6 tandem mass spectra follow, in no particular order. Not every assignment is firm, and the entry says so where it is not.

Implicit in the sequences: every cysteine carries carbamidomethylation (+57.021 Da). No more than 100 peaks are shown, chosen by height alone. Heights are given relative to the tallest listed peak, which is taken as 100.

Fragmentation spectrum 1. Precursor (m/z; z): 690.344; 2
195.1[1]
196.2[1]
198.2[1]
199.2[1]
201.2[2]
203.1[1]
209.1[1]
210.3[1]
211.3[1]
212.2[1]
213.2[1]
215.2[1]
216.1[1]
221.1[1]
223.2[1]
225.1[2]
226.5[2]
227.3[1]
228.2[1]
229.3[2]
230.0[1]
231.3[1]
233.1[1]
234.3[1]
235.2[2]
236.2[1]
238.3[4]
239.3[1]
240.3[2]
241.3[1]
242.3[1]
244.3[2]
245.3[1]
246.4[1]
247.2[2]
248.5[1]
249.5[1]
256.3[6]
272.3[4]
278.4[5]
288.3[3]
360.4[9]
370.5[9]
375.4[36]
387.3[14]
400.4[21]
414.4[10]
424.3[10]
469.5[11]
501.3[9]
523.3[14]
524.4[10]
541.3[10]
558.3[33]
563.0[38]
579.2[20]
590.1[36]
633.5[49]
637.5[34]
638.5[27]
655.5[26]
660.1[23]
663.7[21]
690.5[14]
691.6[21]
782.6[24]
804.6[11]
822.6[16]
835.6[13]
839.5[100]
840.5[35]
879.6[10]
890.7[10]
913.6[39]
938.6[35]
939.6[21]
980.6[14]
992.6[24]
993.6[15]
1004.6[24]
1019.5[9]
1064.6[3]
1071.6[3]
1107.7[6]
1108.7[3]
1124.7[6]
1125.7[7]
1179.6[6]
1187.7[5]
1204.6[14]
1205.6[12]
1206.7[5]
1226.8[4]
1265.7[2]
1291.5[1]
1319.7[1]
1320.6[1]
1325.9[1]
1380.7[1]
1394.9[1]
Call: GPTWVGSHGTPQR 99%
Peak assignments: 238.3 = b3-H2O; 256.3 = b3; 400.4 = y3; 414.4 = a4; 424.3 = b4-H2O; 501.3 = y4; 523.3 = b5-H2O; 541.3 = b5; 558.3 = y5; 563.0 = y10 2+; 782.6 = y7; 804.6 = b8-H2O; 822.6 = b8; 839.5 = y8; 840.5 = y8 M+1; 879.6 = b9; 938.6 = y9; 939.6 = y9 M+1; 980.6 = b10; 1107.7 = y10-NH3; 1108.7 = y10-NH3 M+1; 1124.7 = y10; 1187.7 = b12-H2O

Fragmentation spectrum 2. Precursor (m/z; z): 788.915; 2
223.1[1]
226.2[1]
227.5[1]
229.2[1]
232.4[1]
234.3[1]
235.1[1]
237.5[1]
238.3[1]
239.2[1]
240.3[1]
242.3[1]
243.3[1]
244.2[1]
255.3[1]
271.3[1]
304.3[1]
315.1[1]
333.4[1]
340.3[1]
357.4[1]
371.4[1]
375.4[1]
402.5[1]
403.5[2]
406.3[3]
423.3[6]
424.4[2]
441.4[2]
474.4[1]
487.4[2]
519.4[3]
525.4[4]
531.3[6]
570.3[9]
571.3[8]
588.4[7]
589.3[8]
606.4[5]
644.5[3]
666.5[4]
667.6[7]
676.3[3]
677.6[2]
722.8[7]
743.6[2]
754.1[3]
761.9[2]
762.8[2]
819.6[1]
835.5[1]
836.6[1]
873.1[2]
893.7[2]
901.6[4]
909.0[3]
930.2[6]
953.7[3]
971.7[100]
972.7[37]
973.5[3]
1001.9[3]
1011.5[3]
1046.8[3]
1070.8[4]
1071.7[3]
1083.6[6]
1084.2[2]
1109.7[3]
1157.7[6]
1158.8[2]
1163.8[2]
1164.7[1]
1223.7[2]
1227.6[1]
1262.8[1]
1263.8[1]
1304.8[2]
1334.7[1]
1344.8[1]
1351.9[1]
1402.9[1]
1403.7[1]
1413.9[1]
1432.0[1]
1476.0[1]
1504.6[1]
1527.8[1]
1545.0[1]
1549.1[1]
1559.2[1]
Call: unassigned

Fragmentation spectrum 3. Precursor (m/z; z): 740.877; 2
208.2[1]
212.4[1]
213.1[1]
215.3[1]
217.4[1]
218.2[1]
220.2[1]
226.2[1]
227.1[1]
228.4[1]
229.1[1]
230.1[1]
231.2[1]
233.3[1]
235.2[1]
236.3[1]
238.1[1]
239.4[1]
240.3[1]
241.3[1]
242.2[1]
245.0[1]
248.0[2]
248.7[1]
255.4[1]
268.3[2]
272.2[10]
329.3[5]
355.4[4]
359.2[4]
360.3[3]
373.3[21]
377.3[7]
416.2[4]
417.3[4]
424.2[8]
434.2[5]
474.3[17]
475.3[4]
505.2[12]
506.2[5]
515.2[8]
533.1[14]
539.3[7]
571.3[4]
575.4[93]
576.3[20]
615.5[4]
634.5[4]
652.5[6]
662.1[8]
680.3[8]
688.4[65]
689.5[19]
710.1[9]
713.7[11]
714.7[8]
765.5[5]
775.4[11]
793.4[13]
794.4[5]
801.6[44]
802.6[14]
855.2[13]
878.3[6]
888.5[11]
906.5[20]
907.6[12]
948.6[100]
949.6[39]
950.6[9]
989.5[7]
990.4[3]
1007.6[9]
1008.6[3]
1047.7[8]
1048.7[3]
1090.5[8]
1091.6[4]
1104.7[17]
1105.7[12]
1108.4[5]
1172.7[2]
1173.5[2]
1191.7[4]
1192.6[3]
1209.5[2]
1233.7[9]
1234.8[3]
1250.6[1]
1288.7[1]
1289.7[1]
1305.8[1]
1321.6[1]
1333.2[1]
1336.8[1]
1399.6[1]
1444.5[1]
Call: unidentified

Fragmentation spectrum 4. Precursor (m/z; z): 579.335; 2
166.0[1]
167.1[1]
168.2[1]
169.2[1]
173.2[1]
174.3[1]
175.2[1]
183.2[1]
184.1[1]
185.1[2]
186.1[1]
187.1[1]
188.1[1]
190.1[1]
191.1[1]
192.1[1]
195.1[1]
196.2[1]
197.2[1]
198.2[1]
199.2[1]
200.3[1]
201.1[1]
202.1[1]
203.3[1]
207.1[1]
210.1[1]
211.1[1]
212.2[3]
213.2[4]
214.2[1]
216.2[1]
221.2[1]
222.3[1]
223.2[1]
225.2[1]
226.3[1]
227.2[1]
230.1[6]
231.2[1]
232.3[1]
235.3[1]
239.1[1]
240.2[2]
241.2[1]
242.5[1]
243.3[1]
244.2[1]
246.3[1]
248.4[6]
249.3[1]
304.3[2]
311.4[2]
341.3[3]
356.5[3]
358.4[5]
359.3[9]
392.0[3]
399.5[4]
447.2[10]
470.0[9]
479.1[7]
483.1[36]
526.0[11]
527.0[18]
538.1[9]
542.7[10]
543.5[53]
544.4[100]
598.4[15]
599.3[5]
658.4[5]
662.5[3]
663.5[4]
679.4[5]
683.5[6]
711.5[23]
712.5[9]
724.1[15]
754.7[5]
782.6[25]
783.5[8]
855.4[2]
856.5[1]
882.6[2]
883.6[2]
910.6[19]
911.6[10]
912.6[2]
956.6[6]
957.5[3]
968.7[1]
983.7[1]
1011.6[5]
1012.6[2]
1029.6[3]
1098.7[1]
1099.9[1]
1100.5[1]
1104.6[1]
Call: unassigned

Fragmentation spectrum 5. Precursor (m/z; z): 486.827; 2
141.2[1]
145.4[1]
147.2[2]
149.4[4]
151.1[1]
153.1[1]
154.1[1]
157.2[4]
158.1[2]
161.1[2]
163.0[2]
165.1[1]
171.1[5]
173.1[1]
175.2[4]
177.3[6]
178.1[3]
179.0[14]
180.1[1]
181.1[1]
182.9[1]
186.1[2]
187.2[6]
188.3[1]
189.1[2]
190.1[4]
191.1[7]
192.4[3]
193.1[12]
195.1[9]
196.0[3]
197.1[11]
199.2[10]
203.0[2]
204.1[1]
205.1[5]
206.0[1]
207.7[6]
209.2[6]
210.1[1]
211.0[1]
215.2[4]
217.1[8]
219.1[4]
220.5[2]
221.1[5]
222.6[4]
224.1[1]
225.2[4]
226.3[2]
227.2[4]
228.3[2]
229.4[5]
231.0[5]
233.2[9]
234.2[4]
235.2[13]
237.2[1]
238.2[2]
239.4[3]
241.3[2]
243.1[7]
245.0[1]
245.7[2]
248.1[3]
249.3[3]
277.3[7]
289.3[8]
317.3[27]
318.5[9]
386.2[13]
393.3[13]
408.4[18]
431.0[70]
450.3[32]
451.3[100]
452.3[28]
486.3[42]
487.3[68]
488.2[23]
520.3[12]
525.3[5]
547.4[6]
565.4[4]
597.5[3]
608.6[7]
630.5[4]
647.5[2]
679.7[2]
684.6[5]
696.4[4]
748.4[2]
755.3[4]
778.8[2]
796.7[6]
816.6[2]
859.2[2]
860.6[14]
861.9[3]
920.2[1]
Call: unassigned

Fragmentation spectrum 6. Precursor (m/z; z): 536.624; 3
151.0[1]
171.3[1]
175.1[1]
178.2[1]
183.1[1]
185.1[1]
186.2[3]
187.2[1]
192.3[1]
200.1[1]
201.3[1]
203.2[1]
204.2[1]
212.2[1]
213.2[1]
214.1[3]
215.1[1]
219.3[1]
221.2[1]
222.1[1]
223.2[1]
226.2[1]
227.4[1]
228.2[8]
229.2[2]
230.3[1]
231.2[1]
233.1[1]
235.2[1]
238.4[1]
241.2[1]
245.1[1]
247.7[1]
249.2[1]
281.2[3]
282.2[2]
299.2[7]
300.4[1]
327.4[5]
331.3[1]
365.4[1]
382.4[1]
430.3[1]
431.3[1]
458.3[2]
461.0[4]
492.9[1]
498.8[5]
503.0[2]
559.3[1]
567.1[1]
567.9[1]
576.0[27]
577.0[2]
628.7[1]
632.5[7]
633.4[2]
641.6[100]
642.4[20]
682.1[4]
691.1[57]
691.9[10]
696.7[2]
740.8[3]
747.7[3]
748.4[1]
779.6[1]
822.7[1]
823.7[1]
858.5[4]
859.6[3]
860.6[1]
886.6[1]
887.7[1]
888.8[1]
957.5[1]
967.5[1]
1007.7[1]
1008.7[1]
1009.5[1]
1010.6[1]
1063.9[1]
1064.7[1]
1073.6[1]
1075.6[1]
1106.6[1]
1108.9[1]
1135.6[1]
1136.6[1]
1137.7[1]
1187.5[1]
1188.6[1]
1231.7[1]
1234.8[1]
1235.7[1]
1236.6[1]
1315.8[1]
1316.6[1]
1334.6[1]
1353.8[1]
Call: not identified

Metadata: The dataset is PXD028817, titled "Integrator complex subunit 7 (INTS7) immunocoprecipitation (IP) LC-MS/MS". The analysed material came from Mus musculus. Protein digestion was performed with trypsin. Acquisition was done on LTQ Orbitrap Velos. The fragment scans are low resolution (about ±0.5 m/z).